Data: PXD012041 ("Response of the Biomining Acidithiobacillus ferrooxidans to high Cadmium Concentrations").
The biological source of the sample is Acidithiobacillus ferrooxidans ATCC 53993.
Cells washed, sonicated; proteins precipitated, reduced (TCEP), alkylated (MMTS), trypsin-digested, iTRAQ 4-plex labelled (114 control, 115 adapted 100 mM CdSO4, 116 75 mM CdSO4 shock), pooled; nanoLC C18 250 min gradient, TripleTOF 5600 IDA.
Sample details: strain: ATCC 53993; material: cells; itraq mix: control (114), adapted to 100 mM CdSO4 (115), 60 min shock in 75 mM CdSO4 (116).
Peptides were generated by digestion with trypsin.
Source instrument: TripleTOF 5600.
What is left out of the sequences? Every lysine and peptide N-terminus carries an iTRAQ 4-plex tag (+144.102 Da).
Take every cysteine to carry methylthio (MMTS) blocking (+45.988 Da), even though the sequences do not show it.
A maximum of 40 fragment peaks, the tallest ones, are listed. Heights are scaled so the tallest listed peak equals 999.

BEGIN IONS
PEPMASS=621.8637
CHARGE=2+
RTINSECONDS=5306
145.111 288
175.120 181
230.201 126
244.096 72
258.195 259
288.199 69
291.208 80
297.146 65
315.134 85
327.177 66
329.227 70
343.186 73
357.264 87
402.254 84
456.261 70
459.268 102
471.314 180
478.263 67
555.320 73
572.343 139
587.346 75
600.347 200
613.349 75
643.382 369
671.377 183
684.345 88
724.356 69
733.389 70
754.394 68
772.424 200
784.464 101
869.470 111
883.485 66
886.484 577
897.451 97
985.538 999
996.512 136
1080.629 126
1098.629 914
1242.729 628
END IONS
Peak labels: y9+ at 985.54, precursor+ at 1242.73, y8+ at 886.48, y6+ at 643.38, b1+ at 258.20, y7+ at 772.42, b4+ at 600.35, b5+ at 671.38, y1+ at 175.12, y5+ at 572.34, a1+ at 230.20, y4+ at 459.27, b6+ at 784.46, b2+ at 357.26, precursor-NH3++ at 613.35, y5-NH3+ at 555.32, y2+ at 288.20
Possible sequences:
#1 IVNEALGNLR (prob. 0.99)
PTMs: only the fixed ones | Calculated monoisotopic mass: 1241.7214 Da | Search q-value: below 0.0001 | Protein: Aspartate--tRNA(Asp/Asn) ligase (aspS, B5EJL3) | Protein's organism: Acidithiobacillus ferrooxidans | Measured neutral mass: 1241.713 Da | Order not shown by the fragments: G7-N8